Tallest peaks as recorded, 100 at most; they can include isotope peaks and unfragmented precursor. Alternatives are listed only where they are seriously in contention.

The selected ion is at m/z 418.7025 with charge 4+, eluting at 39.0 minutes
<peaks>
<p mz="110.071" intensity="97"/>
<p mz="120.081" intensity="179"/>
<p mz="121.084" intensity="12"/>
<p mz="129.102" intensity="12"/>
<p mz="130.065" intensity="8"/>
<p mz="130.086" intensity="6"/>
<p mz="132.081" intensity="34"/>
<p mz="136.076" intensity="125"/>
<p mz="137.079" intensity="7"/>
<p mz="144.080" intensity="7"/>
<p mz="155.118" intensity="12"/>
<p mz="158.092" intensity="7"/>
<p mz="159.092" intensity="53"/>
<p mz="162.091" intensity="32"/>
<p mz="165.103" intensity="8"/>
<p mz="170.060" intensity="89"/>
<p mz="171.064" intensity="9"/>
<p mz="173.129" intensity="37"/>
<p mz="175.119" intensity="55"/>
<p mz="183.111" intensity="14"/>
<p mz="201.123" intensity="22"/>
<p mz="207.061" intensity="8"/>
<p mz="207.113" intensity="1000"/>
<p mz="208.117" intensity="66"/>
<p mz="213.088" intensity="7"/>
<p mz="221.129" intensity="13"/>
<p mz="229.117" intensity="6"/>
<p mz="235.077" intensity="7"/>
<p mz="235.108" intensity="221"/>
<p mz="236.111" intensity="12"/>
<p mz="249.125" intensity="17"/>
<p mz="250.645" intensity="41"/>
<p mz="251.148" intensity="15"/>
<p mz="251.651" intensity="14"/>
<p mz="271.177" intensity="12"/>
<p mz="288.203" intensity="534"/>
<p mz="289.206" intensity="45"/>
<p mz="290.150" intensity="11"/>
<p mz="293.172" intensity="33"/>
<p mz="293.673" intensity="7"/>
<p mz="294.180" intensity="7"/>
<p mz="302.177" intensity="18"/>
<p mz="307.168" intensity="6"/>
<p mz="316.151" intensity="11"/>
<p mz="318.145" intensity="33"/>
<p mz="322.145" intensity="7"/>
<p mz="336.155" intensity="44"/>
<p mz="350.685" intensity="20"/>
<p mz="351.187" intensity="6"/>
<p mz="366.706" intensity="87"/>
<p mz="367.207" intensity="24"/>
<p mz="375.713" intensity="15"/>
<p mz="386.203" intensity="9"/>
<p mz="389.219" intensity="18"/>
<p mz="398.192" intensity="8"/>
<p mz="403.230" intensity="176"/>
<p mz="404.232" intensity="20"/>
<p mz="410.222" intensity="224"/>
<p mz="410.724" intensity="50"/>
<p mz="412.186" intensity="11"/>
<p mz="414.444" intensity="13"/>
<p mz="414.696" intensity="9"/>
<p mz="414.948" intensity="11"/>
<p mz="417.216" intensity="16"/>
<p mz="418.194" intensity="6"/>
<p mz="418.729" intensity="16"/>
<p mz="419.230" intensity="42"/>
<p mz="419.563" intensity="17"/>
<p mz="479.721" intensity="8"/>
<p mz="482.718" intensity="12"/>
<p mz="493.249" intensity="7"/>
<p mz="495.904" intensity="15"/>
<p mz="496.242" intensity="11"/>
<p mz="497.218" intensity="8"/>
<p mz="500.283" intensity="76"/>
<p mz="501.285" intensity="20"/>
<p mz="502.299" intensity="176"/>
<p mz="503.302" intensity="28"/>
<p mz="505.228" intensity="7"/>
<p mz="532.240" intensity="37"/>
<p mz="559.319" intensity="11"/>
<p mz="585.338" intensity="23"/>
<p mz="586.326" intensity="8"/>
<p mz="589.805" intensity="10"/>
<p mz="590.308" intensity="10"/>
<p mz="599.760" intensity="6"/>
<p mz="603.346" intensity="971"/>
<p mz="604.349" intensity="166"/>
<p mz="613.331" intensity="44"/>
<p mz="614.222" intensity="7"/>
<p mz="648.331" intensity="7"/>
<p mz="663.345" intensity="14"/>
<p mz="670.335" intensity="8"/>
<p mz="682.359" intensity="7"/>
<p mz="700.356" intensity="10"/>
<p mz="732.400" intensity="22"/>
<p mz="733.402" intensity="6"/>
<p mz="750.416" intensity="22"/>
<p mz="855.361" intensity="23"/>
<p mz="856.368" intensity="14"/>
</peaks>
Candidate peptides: {"WFC(+57.02)HIQHYPDIR": "99%"}
Mods: carbamidomethylation on C3
Formula: C78H106N22O18S
Calculated monoisotopic mass: 1670.7776 Da
Error: +2.0 ppm
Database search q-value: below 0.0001
Measured neutral mass: 1670.781 Da
Residues whose order the peaks leave open: F2-C3, H4-H7
Peak annotations: 288.20 y2, 120.08 imm(F), 403.23 y3, 136.08 imm(Y), 110.07 imm(H), 500.28 y4, 175.12 y1, 159.09 imm(W), 289.21 y2 isotope, 250.65 y4 2+, 855.36 b6-NH3, 404.23 y3 isotope, 501.29 y4 isotope, 251.15 y4 2+ isotope, 495.90 y11 3+, 856.37 b6-NH3 isotope, 663.35 y5, 414.44 p-NH3 4+, 271.18 y2-NH3, 121.08 imm(F) isotope, 414.95 p-NH3 4+ 2nd isotope, 496.24 y11 3+ isotope, 590.31 y9 2+ isotope, 589.81 y9 2+, 414.70 p-NH3 4+ isotope, 386.20 y3-NH3, 158.09 y1-NH3, 137.08 imm(Y) isotope, 505.23 b7 2+

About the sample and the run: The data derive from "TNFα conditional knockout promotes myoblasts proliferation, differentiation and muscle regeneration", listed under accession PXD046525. Organism: Mus musculus. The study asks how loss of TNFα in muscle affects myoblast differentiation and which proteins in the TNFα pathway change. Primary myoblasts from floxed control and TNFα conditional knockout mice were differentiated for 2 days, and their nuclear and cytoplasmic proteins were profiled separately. Nuclear/cytoplasmic protein kit extraction, sonication, acetone precipitation, trypsin digestion, DTT/IAA; nanoLC (EASY-nLC 1200, 25 cm C18, 90 min gradient) on Orbitrap Exploris 480 with FAIMS (-45/-65 V), DDA top-25 HCD. Experimental condition: material: primary myoblasts; genotype: floxed control (Tnf flox); time: 2 days differentiation; extract: nuclear protein fraction. enzyme=trypsin. Instrument: Orbitrap Exploris 480, HCD.